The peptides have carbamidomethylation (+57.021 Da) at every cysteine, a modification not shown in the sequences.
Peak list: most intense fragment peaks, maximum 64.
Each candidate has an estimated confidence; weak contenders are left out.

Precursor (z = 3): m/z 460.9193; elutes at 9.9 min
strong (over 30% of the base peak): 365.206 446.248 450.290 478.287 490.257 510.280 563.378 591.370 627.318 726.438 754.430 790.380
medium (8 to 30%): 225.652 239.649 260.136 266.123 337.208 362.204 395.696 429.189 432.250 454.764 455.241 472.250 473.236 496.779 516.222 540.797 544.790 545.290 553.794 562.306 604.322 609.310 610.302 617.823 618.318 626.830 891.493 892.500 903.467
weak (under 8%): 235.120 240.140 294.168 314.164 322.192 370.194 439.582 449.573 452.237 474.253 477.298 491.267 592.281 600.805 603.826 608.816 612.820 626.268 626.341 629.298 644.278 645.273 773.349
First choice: RHAILYHQSQK
Match confidence: 99%
PTMs: none
Formula: C61H97N21O16
Precursor mass error: -4.4 ppm
Intensity explained: 83%
Cleavages seen: 10 of 10
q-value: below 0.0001
Ion assignments:
239.65	b_4++
266.12	internal HQ
294.17	b_2
314.16	y_5++
337.21	a_3
362.20	y_3
365.21	b_3
395.70	y_6++
429.19	internal YHQ
446.25	b_7++
450.29	a_4
452.24	y_7++
455.24	precursor-NH3+++
472.25	y_4-H2O
473.24	y_4-NH3
478.29	b_4
490.26	y_4
510.28	b_8++
516.22	internal YHQS
544.79	b_9-H2O++
545.29	b_9-NH3++
553.79	b_9++
563.38	a_5
591.37	b_5
603.83	y_10-H2O++
604.32	y_10-NH3++
608.82	b_10-H2O++
609.31	y_5-H2O
610.30	y_5-NH3
612.82	y_10++
617.82	b_10++
627.32	y_5
726.44	a_6
754.43	b_6
773.35	y_6-NH3
790.38	y_6
891.49	b_7
903.47	y_7

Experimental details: Sampled organism(s): Flavobacterium sp. F52. Sample details: strain: DSM2064 (UW101); material: whole cells; medium: minimal A medium with xyloglucan. Proteins were digested with trypsin. MS used: Orbitrap Fusion.